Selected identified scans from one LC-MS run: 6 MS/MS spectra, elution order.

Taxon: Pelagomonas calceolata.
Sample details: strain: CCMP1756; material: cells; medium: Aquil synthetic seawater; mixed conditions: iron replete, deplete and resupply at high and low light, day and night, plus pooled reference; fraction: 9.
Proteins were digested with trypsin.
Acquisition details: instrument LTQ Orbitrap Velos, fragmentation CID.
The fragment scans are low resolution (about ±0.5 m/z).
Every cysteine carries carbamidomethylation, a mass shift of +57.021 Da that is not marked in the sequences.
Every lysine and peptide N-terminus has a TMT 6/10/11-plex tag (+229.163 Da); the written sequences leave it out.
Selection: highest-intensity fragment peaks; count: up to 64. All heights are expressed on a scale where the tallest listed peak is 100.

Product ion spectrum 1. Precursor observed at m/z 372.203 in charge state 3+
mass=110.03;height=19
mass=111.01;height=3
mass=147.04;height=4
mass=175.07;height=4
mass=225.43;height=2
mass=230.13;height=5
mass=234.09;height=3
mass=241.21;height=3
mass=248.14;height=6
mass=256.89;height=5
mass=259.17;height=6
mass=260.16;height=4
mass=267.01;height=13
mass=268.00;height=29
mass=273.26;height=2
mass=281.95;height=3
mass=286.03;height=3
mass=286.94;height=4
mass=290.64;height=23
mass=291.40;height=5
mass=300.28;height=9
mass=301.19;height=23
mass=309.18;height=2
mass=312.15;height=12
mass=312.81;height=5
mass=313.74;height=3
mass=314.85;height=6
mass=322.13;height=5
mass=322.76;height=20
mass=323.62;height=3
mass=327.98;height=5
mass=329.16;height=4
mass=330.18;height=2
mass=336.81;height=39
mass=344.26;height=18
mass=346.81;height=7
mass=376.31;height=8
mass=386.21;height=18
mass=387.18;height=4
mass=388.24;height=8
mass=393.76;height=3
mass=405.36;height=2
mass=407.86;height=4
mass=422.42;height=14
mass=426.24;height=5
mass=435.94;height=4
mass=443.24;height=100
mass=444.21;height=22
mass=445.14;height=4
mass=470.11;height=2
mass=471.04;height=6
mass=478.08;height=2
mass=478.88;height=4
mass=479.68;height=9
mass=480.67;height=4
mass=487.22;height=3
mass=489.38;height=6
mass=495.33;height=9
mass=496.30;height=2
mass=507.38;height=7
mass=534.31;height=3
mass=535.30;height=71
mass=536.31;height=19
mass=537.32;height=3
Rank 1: TGFHGGGPR (99%)
Matched intensity: 54% | Observed mass: 1113.587 Da | Residues the ladder does not order: T1-G2
Fragment assignments: 110.03 (immonium H), 175.07 (y1), 290.64 (y6++), 312.15 (y3-NH3), 336.81 (b4++), 386.21 (y4), 387.18 (y4 iso1), 388.24 (b2), 422.42 (b7++), 443.24 (y5), 444.21 (y5 iso1), 535.30 (b3), 536.31 (b3 iso1)

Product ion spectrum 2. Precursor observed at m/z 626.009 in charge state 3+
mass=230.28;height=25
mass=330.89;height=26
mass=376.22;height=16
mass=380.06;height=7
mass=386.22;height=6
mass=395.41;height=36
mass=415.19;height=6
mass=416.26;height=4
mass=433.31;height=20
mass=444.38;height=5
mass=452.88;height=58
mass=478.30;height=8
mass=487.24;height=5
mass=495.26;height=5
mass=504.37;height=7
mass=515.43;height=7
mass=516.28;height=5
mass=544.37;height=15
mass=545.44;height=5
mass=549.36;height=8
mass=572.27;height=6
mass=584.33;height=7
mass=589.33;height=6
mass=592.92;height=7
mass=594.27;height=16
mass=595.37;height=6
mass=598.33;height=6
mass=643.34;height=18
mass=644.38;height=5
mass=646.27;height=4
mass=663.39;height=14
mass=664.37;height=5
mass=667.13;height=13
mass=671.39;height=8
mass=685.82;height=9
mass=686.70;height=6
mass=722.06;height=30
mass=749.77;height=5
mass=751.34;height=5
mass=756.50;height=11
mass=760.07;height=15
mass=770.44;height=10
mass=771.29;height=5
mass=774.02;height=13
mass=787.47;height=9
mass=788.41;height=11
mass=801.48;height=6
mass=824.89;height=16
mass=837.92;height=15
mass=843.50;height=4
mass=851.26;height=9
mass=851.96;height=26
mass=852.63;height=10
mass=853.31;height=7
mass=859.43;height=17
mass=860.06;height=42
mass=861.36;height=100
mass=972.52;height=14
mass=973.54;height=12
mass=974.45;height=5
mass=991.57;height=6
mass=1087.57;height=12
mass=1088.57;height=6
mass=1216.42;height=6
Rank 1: ANEVLTDDEQRK (99%)
Matched intensity: 30% | Observed mass: 1875.005 Da | Residues the ladder does not order: T6-D7, Q10-R11
Fragment assignments: 330.89 (y3++), 376.22 (y1), 395.41 (y4++), 415.19 (b2), 452.88 (y5++), 515.43 (y2-NH3), 544.37 (b3 or b8++), 643.34 (b4), 644.38 (b4 iso1), 667.13 (y9++), 756.50 (b5), 788.41 (y11++), 972.52 (b7), 1087.57 (b8), 1088.57 (b8 iso1)

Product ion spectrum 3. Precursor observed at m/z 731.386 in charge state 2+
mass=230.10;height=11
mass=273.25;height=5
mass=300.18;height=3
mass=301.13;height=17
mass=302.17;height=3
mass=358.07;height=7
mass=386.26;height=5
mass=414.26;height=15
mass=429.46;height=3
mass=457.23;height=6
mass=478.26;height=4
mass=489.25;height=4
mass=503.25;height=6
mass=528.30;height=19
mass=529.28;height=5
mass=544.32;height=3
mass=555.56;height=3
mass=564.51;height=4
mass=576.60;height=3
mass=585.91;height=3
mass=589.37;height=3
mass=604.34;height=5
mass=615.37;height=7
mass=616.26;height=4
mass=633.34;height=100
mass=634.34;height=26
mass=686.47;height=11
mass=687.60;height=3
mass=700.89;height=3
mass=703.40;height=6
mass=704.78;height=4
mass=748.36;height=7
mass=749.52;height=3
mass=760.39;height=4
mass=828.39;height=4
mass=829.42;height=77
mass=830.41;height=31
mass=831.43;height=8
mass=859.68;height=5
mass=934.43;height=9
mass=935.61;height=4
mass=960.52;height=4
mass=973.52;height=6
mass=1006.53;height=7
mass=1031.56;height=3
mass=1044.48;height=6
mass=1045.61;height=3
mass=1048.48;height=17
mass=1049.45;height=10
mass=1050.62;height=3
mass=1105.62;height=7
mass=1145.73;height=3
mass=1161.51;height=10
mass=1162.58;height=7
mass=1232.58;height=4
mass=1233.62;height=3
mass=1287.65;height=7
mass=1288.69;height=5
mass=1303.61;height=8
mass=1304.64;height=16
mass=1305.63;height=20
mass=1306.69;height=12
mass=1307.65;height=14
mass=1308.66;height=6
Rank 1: AINWDGSATAAR (99%)
Matched intensity: 66% | Observed mass: 1460.757 Da | Residues the ladder does not order: G6-S7, T9-A11
Fragment assignments: 273.25 (a1), 300.18 (y3-NH3), 301.13 (b1), 386.26 (a2), 414.26 (b2), 489.25 (y5), 528.30 (b3), 529.28 (b3 iso1), 615.37 (y7-H2O), 633.34 (y7), 634.34 (y7 iso1), 686.47 (a4), 748.36 (y8), 749.52 (y8 iso1), 829.42 (b5), 830.41 (b5 iso1), 934.43 (y9), 935.61 (y9 iso1), 973.52 (b7), 1044.48 (b8), 1045.61 (b8 iso1), 1048.48 (y10), 1049.45 (y10 iso1), 1161.51 (y11), 1162.58 (y11 iso1), 1287.65 (b11), 1288.69 (b11 iso1)

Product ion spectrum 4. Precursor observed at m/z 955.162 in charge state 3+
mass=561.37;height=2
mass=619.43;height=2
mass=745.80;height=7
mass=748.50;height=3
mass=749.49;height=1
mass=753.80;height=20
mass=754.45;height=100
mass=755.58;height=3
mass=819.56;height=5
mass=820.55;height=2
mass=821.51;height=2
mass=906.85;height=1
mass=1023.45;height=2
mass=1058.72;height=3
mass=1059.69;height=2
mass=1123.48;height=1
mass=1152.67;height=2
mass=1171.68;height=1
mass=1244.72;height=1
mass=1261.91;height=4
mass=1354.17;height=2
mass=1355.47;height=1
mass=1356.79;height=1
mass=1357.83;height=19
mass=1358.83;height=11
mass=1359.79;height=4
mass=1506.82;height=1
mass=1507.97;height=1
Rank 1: IFEEAPAAIADPGVFREMELAAMR (90%)
Matched intensity: 34% | Observed mass: 2862.464 Da | Residues the ladder does not order: I1-E3, P6-D11, P12-E19, L20-R24
Fragment assignments: 561.37 (y5), 619.43 (b3), 748.50 (b4), 749.49 (b4 iso1), 753.80 (y13++), 819.56 (b5), 820.55 (b5 iso1), 1023.45 (y19++), 1357.83 (b11), 1358.83 (b11 iso1), 1506.82 (y13), 1507.97 (y13 iso1)

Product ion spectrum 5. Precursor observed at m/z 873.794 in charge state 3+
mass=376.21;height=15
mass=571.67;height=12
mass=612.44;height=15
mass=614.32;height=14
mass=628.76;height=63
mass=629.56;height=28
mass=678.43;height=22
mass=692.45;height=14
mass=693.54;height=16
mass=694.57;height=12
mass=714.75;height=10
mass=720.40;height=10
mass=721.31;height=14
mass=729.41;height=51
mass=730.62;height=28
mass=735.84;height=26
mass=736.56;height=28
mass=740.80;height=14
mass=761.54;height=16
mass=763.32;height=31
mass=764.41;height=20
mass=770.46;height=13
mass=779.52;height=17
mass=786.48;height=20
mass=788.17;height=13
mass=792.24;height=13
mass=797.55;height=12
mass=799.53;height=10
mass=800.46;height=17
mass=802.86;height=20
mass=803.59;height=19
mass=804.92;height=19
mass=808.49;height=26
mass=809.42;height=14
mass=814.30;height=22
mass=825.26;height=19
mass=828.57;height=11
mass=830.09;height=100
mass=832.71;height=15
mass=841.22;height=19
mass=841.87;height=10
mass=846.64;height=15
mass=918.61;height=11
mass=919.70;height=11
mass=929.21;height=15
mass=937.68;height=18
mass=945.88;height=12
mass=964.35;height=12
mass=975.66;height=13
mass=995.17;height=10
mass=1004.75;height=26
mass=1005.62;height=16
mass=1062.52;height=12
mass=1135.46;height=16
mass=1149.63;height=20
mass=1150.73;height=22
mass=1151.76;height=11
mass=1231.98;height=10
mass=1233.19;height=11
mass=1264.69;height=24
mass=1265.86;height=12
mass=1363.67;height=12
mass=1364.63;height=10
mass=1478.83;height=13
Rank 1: ATLVDGAFHDVDSSVLAFEIAGR (99%)
Matched intensity: 38% | Observed mass: 2618.360 Da | Residues the ladder does not order: A1-V4, A7-F8, V15-L16, F18-R23
Fragment assignments: 614.32 (b4), 628.76 (b10++), 678.43 (b11++), 692.45 (y6), 729.41 (b5), 735.84 (b12++), 763.32 (y7), 764.41 (y7 iso1), 770.46 (b13-H2O++), 779.52 (b13++), 786.48 (b6), 808.49 (y15++), 929.21 (b16++), 945.88 (y18++), 975.66 (y9), 1062.52 (y10), 1149.63 (y11), 1264.69 (y12), 1265.86 (y12 iso1), 1363.67 (y13), 1364.63 (y13 iso1), 1478.83 (y14)

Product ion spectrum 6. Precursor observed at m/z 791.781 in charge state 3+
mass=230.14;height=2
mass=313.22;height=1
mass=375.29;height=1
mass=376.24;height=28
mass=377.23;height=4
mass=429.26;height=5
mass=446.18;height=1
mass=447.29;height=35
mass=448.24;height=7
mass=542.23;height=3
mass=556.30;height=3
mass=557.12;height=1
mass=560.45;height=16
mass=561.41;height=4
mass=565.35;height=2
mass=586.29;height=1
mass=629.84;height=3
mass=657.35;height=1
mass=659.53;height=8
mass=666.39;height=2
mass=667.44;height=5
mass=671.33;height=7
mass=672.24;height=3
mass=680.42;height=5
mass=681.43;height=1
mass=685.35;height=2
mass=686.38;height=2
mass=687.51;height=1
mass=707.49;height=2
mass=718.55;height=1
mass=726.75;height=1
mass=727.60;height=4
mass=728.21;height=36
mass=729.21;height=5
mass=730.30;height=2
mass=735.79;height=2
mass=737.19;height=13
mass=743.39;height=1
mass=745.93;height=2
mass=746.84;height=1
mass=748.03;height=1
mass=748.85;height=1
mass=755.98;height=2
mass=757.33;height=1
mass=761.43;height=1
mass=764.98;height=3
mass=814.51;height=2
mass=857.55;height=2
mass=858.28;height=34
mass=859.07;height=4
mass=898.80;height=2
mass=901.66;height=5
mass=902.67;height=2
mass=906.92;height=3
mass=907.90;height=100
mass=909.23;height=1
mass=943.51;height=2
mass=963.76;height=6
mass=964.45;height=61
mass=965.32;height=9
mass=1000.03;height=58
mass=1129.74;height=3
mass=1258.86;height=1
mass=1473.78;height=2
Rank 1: ANEAAGAESVETILEVLAK (99%)
Matched intensity: 83% | Observed mass: 2372.321 Da | Residues the ladder does not order: A1-E8, S9-V10, L14-E15
Fragment assignments: 376.24 (y1), 377.23 (y1 iso1), 429.26 (y2-H2O), 447.29 (y2), 448.24 (y2 iso1), 556.30 (b10-H2O++), 560.45 (y3), 561.41 (y3 iso1), 565.35 (b10++), 629.84 (b11++), 659.53 (y4), 671.33 (b12-H2O++), 680.42 (b12++), 728.21 (b13-H2O++), 737.19 (b13++), 858.28 (b15++), 901.66 (y6), 902.67 (y6 iso1), 907.90 (b16++), 943.51 (b8), 964.45 (b17++), 1000.03 (b18++), 1129.74 (b10)